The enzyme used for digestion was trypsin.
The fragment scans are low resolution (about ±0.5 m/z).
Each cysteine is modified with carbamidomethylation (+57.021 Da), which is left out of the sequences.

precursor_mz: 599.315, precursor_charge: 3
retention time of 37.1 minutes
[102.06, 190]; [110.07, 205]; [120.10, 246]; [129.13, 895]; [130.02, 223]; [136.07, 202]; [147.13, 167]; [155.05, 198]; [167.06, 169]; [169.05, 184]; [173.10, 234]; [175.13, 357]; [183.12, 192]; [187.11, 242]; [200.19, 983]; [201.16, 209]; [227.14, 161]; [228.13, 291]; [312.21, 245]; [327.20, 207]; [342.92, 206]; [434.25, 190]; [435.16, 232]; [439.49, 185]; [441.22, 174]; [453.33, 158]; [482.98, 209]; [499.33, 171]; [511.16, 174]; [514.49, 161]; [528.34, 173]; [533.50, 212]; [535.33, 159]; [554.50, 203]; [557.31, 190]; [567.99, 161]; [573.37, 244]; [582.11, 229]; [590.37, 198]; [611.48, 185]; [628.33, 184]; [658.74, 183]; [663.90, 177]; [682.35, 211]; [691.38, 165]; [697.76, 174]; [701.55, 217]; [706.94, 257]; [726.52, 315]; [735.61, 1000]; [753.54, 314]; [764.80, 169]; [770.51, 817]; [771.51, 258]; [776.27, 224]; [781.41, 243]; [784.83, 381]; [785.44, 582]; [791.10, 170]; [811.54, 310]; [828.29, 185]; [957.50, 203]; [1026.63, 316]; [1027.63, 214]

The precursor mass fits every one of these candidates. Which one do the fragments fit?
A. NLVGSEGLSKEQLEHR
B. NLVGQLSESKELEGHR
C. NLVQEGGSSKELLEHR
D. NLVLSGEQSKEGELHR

A, peptide NLVGSEGLSKEQLEHR. Matching the b and y ions to the spectrum gives 14 for A, 11 for B, 10 for C and 11 for D.

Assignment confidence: very strong, 99%
Fragment assignments:
- y1 +R, 175.13
- y2 +H, 312.21
- y3 +E, 441.22
- y4 +L, 554.50
- y5 +Q, 682.35
- y8 +SKE, 1026.63
- y12++, 706.94
- y13++ +G, 735.61
- y14++ +V, 784.83
- b2 +NL, 228.13
- b3 +V, 327.20
- b8, 770.51
- y13-H2O++, 726.52
- b5-H2O, 453.33
- a2, 200.19
- y6 or b15++, 811.54
- imm. H, 110.07
- b8 isotope, 771.51
- y8 isotope, 1027.63